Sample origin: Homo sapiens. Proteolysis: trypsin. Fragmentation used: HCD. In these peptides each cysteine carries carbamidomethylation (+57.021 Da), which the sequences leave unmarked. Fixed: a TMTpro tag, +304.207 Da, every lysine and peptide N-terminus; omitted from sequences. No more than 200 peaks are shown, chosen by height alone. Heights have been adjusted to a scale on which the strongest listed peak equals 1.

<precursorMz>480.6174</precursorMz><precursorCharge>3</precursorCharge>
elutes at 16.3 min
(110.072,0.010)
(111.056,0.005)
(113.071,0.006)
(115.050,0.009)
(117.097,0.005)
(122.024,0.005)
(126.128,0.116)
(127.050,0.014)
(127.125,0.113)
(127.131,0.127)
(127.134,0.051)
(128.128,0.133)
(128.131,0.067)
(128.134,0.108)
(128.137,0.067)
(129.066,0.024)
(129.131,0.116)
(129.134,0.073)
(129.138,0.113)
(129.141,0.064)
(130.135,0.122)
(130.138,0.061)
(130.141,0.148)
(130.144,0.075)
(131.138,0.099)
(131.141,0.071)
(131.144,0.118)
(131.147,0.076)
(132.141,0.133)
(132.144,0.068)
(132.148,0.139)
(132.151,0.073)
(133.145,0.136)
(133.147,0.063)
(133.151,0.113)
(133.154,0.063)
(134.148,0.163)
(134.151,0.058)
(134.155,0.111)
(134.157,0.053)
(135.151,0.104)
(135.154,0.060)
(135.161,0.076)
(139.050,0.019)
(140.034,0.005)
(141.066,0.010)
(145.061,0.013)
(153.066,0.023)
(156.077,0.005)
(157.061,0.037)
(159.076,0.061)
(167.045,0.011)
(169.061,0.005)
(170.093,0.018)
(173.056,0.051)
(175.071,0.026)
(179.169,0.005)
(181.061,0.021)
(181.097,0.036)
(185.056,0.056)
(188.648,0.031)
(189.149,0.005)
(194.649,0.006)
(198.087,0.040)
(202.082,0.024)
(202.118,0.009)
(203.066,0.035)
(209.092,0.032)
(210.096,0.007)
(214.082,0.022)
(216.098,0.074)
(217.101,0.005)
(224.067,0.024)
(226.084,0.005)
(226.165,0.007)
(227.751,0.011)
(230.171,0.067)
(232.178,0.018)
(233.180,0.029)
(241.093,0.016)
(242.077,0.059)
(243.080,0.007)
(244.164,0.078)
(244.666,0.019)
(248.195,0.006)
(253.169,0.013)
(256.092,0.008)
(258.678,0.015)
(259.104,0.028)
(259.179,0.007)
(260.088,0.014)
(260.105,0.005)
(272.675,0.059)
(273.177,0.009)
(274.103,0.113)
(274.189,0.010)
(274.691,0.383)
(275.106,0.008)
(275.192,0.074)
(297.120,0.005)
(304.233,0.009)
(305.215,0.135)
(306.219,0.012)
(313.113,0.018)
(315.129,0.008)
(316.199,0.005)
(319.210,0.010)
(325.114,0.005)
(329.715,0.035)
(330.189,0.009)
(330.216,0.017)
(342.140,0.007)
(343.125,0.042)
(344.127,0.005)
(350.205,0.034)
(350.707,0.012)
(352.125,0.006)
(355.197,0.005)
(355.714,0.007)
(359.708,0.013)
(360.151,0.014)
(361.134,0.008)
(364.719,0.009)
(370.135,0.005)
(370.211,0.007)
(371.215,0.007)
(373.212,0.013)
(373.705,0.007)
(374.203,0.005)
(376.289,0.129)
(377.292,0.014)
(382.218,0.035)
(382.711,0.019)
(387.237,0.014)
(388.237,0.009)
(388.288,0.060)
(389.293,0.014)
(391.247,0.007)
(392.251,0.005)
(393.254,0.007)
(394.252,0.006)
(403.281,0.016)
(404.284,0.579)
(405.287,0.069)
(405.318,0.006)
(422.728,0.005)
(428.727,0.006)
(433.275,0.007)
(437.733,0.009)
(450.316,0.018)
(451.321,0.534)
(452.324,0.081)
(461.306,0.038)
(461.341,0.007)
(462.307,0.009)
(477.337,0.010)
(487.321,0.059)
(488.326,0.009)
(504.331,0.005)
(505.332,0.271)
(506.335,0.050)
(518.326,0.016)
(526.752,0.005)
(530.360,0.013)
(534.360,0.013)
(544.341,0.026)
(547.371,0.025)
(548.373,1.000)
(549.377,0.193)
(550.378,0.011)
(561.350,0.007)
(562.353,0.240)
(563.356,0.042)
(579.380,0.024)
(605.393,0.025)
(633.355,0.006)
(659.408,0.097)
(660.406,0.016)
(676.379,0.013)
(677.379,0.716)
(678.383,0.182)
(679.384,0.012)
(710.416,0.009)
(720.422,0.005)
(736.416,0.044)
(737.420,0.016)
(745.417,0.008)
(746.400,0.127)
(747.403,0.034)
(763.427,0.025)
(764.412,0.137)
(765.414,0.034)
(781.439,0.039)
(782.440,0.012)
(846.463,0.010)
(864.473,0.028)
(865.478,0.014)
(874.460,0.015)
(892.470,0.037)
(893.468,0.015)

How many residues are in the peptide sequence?
A total of 8 residues.

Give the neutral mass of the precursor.
That works out to 1438.830 Da: (m/z − 1.00728) × 3.

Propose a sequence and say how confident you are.
VTGDSQPK - 99%

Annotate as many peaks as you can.
y2 (548.373) | b4 (677.379) | b1 (404.284) | y1 (451.321) | y2^2+ (274.691) | b2 (505.332) | b3 (562.353) | y2 13C (549.377) | b4 13C (678.383) | tag reporter (134.148) | tag reporter (130.141) | tag reporter (132.148) | b5 (764.412) | tag reporter (133.145) | whole tag (305.215) | tag reporter (128.128) | tag reporter (132.141) | a1 (376.289) | tag reporter (127.131) | b5-H2O (746.400) | tag reporter (130.135) | tag reporter (131.144) | tag reporter (129.131) | tag reporter (126.128) | tag reporter (129.138) | tag reporter (133.151) | tag reporter (127.125) | int. TGD (274.103) | tag reporter (134.155) | tag reporter (128.134) | tag reporter (135.151) | tag reporter (131.138) | y3-NH3 (659.408) | y1 13C (452.324) | tag reporter (135.161) | tag reporter (131.147) | tag reporter (130.144) | y2^2+ 13C (275.192) | int. SQ (216.098) | tag reporter (132.151) | tag reporter (129.134) | tag reporter (131.141) | b1 13C (405.287) | tag reporter (132.144) | tag reporter (128.137) | tag reporter (128.131) | tag reporter (129.141) | tag reporter (133.154) | tag reporter (133.147) | tag reporter (130.138) | int. TG (159.076) | tag reporter (135.154) | int. GDS-H2O (242.077) | b2-H2O (487.321) | tag reporter (134.151) | int. DS-H2O (185.056) | tag reporter (134.157) | tag reporter (127.134) | int. GD (173.056) | b2 13C (506.335) | a5 (736.416) | b3 13C (563.356) | int. SQ-H2O (198.087) | b6 (892.470) | int. DS (203.066) | b5-H2O 13C (747.403) | b5 13C (765.414) | a6 (864.473) | int. DS-CO (175.071) | b3-H2O (544.341) | y3-NH3 13C (660.406) | a5 13C (737.420) | b6-H2O (874.460) | b6 13C (893.468) | a1 13C (377.292) | int. GDS (260.088) | a6 13C (865.478) | int. GD-CO (145.061) | y2-H2O (530.360) | a3 (534.360) | b4 13C2 (679.384) | whole tag 13C (306.219) | y2 13C2 (550.378) | a2 (477.337) | int. TG-H2O (141.066) | b2-H2O 13C (488.326) | int. TGD-H2O (256.092) | int. TGDS (361.134) | int. TGD 13C (275.106) | y1^2+ (226.165) | int. GDS-H2O 13C (243.080) | p^2+ (720.422) | int. SQ 13C (217.101)

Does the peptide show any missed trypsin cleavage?
Count: 0.

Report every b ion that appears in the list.
b1, b2, b3, b4, b5 and b6.

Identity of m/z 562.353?
The signal at m/z 562.353 corresponds to b3, namely the first 3 residues (VTG), charge 1+.